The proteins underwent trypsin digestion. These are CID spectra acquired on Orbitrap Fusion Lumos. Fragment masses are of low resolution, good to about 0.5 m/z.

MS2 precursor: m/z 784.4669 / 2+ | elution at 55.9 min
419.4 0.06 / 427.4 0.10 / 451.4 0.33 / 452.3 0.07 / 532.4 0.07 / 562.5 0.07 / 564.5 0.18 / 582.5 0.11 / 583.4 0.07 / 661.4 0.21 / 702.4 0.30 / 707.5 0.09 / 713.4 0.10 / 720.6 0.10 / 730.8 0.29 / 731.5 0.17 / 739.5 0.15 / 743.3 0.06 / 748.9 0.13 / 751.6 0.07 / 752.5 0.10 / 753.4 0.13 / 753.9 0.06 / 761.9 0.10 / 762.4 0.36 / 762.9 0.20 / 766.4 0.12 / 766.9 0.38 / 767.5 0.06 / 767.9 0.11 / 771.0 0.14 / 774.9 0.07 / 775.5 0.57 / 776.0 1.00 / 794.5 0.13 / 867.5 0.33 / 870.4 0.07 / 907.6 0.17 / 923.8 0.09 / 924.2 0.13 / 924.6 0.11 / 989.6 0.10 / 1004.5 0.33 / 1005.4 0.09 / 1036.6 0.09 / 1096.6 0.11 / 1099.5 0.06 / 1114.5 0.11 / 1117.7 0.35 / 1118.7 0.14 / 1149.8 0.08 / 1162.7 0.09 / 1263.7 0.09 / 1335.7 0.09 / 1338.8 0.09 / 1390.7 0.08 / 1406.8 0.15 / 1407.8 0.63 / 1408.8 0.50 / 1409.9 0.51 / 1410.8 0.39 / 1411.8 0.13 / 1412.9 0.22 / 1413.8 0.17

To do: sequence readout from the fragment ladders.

Neutral precursor mass: 1566.919 Da, from m/z 784.4669 at charge 2+.

y ladder (C-terminus first), start = water + proton (19.018):
y1 451.4: +432.4 = K(+304.21)
y3 707.5: +256.1 = tentatively Q + Q
y4 794.5: +87.0 = S
y5 907.6: +113.1 = L/I
y6 1036.6: +129.0 = E
y7 1149.8: +113.2 = L/I
Remainder from the last y ion to MH+: 418.1 = N with the terminal +304.21

b ions: N-terminus first, starting mass one proton (1.007):
b1 419.4: +418.4 = N with the terminal +304.21
b2 532.4: +113.0 = L/I
b3 661.4: +129.0 = E
b(n) 989.6: +328.2 = a stretch of undetermined residues
b(n) 1117.7: +128.1 = Q
Spacing between the final b ion and MH+ minus water: 432.2 = K(+304.21)

b 989.6 plus y 707.5 differs from the neutral mass plus two protons by 128.2 = Q

The spectrum matches (tmtpro)-NLEISQQK(tmtpro), whose calculated mass is 1566.923 Da. The masses do not tell L from I, so that choice is not read from the ladders.

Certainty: very strong
Annotation: precursor-H2O++ (775.5) | b7+ (1117.7) | y1+ (451.4) | b3+ (661.4) | y5+ (907.6) | b7+ iso1 (1118.7) | y4+ (794.5) | b6+ (989.6) | y6+ (1036.6) | y3+ (707.5) | y7+ (1149.8) | b2+ (532.4) | y1+ iso1 (452.3) | y2-NH3+ (562.5) | b1+ (419.4) | b7-H2O+ (1099.5)